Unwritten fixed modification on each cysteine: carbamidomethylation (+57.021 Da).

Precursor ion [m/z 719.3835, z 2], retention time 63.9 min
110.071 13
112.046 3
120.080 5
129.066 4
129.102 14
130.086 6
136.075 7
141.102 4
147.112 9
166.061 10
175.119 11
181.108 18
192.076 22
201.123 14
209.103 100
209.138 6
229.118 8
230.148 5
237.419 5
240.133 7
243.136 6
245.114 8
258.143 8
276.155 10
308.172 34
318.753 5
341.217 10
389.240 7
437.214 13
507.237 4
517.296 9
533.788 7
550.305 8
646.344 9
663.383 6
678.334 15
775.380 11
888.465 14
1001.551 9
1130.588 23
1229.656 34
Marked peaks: 110.071 imm(H); 129.102 y1-H2O+; 130.086 y1-NH3+; 147.112 y1+; 181.108 a2+; 201.123 internal-VE-CO; 209.103 b2+; 229.118 internal-VE; 258.143 y2-H2O+; 276.155 y2+; 308.172 b3+; 389.240 y3+; 437.214 b4+; 517.296 y4+; 646.344 y5+; 663.383 b6+; 775.380 y6+; 888.465 y7+; 1001.551 y8+; 1130.588 y9+; 1229.656 y10+
Possible peptides:
1. AHVELLEEQLEK | 0.99
Modifications: none
Elemental formula: C63H104N16O22
Calculated monoisotopic mass: 1436.7511 Da
Precursor mass error: +0.9 ppm
Share of listed intensity explained: 71%
Observed mass: 1436.752 Da

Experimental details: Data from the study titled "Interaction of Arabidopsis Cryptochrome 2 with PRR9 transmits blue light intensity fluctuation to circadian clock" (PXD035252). Sample organism: Arabidopsis thaliana. Recorded for this sample: genotype: PRR9:PRR9-GFP transgenic; material: seedlings; treatment: blue light 40 µmol m-2 s-1; time: 5 h blue light from ZT0 (ZT5); medium: MS medium with 3% sucrose; extract: GFP-Trap immunoprecipitation of PRR9-GFP, on-bead trypsin digest. The proteins had been digested by trypsin. How were the spectra acquired? On Orbitrap Fusion Lumos, using HCD.